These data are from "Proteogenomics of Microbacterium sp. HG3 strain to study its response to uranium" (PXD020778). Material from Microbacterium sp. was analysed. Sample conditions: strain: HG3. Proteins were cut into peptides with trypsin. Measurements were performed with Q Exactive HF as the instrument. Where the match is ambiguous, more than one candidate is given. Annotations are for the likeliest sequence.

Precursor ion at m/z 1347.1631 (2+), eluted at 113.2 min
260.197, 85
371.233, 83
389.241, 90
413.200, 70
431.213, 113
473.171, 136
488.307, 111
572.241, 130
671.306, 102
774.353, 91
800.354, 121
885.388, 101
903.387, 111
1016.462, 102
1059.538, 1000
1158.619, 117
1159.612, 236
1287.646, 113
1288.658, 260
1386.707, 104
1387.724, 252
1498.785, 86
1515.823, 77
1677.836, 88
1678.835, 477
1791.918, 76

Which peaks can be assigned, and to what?
260.20: y2
389.24: y3
488.31: y4
1059.54: y9
1158.62: y10
1287.65: y11
1386.71: y12
1677.84: y14
431.21: b4
774.35: b7
903.39: b8
1016.46: b9
371.23: y3-18
413.20: b4-18
885.39: b8-18
473.17: internal PMED
572.24: internal PMEDV
671.31: internal PMEDVV

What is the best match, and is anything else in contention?
STLEVEDEIYQVEVPMEDVVEIK, secure

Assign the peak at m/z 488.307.
The ion at m/z 488.307 is y4, corresponding to the last 4 residues (VEIK), charge 1+.